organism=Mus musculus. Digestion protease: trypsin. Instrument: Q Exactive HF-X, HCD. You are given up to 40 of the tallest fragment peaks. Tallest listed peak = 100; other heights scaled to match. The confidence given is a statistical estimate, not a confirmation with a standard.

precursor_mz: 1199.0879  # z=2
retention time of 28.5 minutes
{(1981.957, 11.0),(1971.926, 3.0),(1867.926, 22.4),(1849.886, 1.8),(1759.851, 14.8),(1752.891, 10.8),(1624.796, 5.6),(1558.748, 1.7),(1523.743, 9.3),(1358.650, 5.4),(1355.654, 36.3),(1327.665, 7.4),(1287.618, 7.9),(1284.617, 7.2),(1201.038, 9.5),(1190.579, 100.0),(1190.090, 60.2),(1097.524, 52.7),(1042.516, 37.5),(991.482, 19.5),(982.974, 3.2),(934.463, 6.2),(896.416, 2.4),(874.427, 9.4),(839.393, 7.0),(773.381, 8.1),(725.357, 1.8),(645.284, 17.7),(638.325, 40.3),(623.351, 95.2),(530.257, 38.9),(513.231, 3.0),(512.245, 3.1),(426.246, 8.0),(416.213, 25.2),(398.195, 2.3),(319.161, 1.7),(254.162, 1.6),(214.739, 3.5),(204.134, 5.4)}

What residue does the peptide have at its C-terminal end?
K, that is, lysine.

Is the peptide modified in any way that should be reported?
No.

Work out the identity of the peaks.
204.134,y2
254.162,internal PR
319.161,y3
416.213,y4
426.246,b4
512.245,y5-H2O
513.231,y5-NH3
530.257,y5
638.325,b6
645.284,y6
725.357,b7
773.381,y7
839.393,b8
874.427,y8
934.463,b19++
982.974,b20-NH3++
991.482,b20++
1042.516,y10
1097.524,b22++
1190.090,prec-H2O++
1190.579,prec-NH3++
1284.617,b13
1287.618,y13
1327.665,a14
1355.654,b14
1358.650,y14
1523.743,b16
1624.796,b17
1752.891,b18
1759.851,y18
1867.926,b19
1971.926,y20
1981.957,b20

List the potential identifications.
ATPRPDSNSLASSAPATKDNPDGK, very high

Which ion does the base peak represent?
m/z 1190.579 represents prec-NH3++, namely the whole peptide after loss of ammonia.

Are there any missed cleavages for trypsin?
1, C-terminal to K18.

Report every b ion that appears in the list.
b4, b6, b7, b8, b13, b14, b16, b17, b18, b19, b20 and b22.